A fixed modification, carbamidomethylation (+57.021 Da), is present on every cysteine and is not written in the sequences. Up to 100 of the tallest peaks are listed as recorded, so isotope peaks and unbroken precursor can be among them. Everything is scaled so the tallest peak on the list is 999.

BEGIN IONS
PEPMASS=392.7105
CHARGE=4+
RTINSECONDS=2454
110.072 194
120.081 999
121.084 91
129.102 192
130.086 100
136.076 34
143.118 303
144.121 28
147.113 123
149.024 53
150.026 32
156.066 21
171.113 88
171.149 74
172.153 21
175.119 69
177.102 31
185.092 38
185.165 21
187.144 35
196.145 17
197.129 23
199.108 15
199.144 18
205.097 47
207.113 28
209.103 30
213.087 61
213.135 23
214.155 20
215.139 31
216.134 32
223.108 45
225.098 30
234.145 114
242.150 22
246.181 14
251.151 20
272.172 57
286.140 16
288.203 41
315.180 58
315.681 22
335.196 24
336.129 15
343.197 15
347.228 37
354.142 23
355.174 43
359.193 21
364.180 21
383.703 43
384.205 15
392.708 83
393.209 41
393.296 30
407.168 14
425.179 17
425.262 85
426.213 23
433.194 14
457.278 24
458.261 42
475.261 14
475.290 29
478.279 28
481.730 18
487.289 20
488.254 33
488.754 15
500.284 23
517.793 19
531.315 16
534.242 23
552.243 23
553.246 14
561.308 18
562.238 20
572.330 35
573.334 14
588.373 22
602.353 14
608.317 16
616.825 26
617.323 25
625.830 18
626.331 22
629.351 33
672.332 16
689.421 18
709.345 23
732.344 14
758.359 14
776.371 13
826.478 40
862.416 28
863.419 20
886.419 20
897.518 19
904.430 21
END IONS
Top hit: FGLESHAHTIQISK (99%)
Chemical formula: C70H110N20O21 | Precursor error: -1.6 ppm | Bonds covered: 12 of 13 | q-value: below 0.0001 | From protein: ATP-binding cassette sub-family F member 1 (abcf1, A0A8P4KAD4) | Position in protein: 738-751 | Organism: Dicentrarchus labrax | Order not shown by the fragments: F1-G2
Matched peaks:
- 110.072: immonium H
- 120.081: immonium F
- 121.084: immonium F isotope
- 129.102: y1-18
- 130.086: y1-17
- 143.118: internal GL-28
- 144.121: internal GL-28 isotope
- 147.113: y1
- 171.113: internal GL
- 177.102: a2
- 187.144: internal TI-28
- 197.129: internal TI-18
- 205.097: b2
- 209.103: internal HA
- 214.155: internal IQ-28
- 215.139: internal TI
- 216.134: y2-18
- 225.098: internal SH
- 234.145: y2
- 242.150: internal IQ
- 336.129: internal ESH-18
- 343.197: internal TIQ
- 347.228: y3
- 354.142: internal ESH
- 425.179: internal ESHA
- 433.194: internal SHAH
- 457.278: y4-18
- 458.261: y4-17
- 475.290: y4
- 481.730: b9-18^2+
- 517.793: y9^2+
- 561.308: y10^2+
- 588.373: y5
- 616.825: y11-18^2+
- 617.323: y11-18^2+ isotope
- 625.830: y11^2+
- 626.331: y11^2+ isotope
- 689.421: y6
- 826.478: y7
- 897.518: y8

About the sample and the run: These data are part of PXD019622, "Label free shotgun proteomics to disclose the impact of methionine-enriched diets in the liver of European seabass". The sample was obtained from Dicentrarchus labrax. The sample: material: liver; time: 85 days of feeding. Cleavage enzyme: trypsin. Acquired on Q Exactive.